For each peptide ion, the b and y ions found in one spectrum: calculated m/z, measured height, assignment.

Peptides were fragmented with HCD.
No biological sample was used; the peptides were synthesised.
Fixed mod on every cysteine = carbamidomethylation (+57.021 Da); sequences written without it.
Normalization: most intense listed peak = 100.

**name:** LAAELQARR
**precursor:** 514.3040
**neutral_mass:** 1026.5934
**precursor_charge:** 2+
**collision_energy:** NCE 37
#mz, Rel. Int., label
175.119, 90.0, y1
185.128, 100.0, b2
256.166, 35.0, b3
322.204, 55.0, y5²⁺
385.208, 20.0, b4
386.725, 10.0, y6²⁺
402.257, 10.0, y3
422.243, 45.0, y7²⁺
457.762, 70.0, y8²⁺
530.316, 15.0, y4
643.400, 15.0, y5
772.442, 10.0, y6
843.480, 20.0, y7
853.489, 15.0, b8
914.517, 10.0, y8

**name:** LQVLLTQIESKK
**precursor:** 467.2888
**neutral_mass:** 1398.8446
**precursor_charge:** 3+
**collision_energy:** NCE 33
#mz, Rel. Int., label
147.113, 18.0, y1
242.150, 100.0, b2
275.208, 12.0, y2
302.687, 5.0, y5²⁺
341.218, 50.0, b3
362.240, 42.0, y3
366.716, 3.0, y6²⁺
417.240, 24.0, y7²⁺
454.302, 27.0, b4
473.782, 33.0, y8²⁺
491.282, 50.0, y4
530.324, 32.0, y9²⁺
567.386, 8.0, b5
579.858, 27.0, y10²⁺
604.366, 58.0, y5
627.377, 1.0, b11²⁺
643.888, 3.0, y11²⁺
668.434, 3.0, b6
732.425, 26.0, y6
833.473, 67.0, y7
946.557, 48.0, y8
1059.641, 16.0, y9

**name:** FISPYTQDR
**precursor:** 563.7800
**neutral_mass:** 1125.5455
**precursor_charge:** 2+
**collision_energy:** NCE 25
#mz, Rel. Int., label
175.119, 2.0, y1
261.160, 31.0, b2
341.661, 2.0, y5²⁺
348.192, 16.0, b3
390.188, 22.0, y6²⁺
418.204, 2.0, y3
433.704, 43.0, y7²⁺
519.252, 6.0, y4
682.315, 8.0, y5
779.368, 54.0, y6
866.400, 100.0, y7
979.484, 3.0, y8

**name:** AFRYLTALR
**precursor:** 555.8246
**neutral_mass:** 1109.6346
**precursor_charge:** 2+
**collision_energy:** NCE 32
#mz, Rel. Int., label
175.119, 100.0, y1
219.113, 17.0, b2
288.203, 5.0, y2
359.240, 9.0, y3
375.214, 22.0, b3
376.708, 1.0, b6²⁺
412.227, 5.0, b7²⁺
446.772, 12.0, y7²⁺
460.288, 27.0, y4
468.769, 1.0, b8²⁺
520.306, 6.0, y8²⁺
573.372, 31.0, y5
651.361, 8.0, b5
736.435, 62.0, y6
752.409, 10.0, b6
823.446, 44.0, b7
892.536, 1.0, y7
936.530, 38.0, b8

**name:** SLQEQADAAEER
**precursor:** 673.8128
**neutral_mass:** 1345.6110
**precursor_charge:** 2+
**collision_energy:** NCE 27
#mz, Rel. Int., label
175.119, 6.0, y1
201.123, 33.0, b2
304.162, 18.0, y2
329.182, 34.0, b3
433.204, 21.0, y3
445.204, 5.0, y8²⁺
458.225, 22.0, b4
504.241, 27.0, y4
509.725, 2.0, y9²⁺
573.755, 56.0, y10²⁺
575.278, 37.0, y5
586.283, 10.0, b5
630.297, 4.0, y11²⁺
657.320, 11.0, b6
690.305, 64.0, y6
761.342, 90.0, y7
772.347, 3.0, b7
843.384, 3.0, b8
889.401, 70.0, y8
914.421, 3.0, b9
1018.444, 100.0, y9
1043.464, 1.0, b10
1146.502, 30.0, y10

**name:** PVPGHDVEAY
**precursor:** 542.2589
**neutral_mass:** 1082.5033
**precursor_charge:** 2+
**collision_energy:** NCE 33
#mz, Rel. Int., label
182.081, 100.0, y1
197.128, 60.0, b2
253.118, 23.0, y2
302.148, 16.0, b6²⁺
351.682, 5.0, b7²⁺
416.203, 11.0, b8²⁺
444.198, 8.0, y8²⁺
603.289, 7.0, b6
702.357, 5.0, b7
733.315, 11.0, y6
790.337, 5.0, y7
831.400, 9.0, b8
887.389, 95.0, y8
902.437, 11.0, b9
986.458, 6.0, y9

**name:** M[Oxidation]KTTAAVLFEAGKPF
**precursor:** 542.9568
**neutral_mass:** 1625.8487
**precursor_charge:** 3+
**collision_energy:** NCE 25
#mz, Rel. Int., label
166.086, 23.0, y1
263.139, 49.0, y2
276.138, 2.0, b2
310.657, 4.0, b6²⁺
324.671, 1.0, y6²⁺
360.191, 29.0, b7²⁺
391.234, 5.0, y3
398.205, 31.0, y7²⁺
416.733, 35.0, b8²⁺
448.255, 34.0, y4
454.747, 7.0, y8²⁺
490.268, 13.0, b9²⁺
519.293, 55.0, y5
549.270, 3.0, b5
554.789, 12.0, b10²⁺
620.307, 38.0, b6
648.335, 58.0, y6
682.866, 5.0, b13²⁺
719.376, 100.0, b7
731.392, 3.0, b14²⁺
795.404, 55.0, y7
832.460, 53.0, b8
908.488, 11.0, y8
979.528, 4.0, b9
1108.571, 1.0, b10
1179.608, 1.0, b11
1236.629, 2.0, b12

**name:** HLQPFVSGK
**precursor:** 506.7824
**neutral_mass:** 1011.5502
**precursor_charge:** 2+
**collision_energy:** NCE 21
#mz, Rel. Int., label
147.113, 3.0, y1
204.134, 11.0, y2
251.150, 100.0, b2
291.166, 21.0, y3
379.209, 28.0, b3
537.303, 2.0, y5
623.330, 2.0, b5
634.356, 56.0, y6
722.398, 19.0, b6
762.414, 69.0, y7
809.430, 8.0, b7
866.452, 7.0, b8
875.499, 36.0, y8

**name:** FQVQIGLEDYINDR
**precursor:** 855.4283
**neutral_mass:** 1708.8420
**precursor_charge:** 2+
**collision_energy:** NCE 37
#mz, Rel. Int., label
175.119, 35.0, y1
276.134, 100.0, b2
290.146, 4.0, y2
375.203, 18.0, b3
404.189, 10.0, y3
503.261, 4.0, b4
517.273, 8.0, y4
680.336, 61.0, y5
795.363, 15.0, y6
924.406, 14.0, y7
1037.490, 8.0, y8
1094.511, 64.0, y9
1207.595, 31.0, y10
1335.654, 12.0, y11
1434.722, 14.0, y12

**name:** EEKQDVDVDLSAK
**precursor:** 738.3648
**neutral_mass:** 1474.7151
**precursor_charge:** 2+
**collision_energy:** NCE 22
#mz, Rel. Int., label
147.113, 10.0, y1
218.150, 10.0, y2
259.092, 7.0, b2
305.182, 17.0, y3
387.187, 12.0, b3
418.266, 39.0, y4
515.246, 15.0, b4
533.293, 14.0, y5
545.275, 2.0, y10²⁺
586.278, 2.0, b10²⁺
609.322, 100.0, y11²⁺
630.273, 14.0, b5
632.361, 23.0, y6
665.312, 4.0, b12²⁺
673.844, 60.0, y12²⁺
747.388, 39.0, y7
844.368, 11.0, b7
846.457, 22.0, y8
943.437, 5.0, b8
961.484, 35.0, y9
1058.464, 14.0, b9
1089.542, 33.0, y10
1171.548, 4.0, b10
1217.637, 4.0, y11
1258.580, 2.0, b11
1329.617, 3.0, b12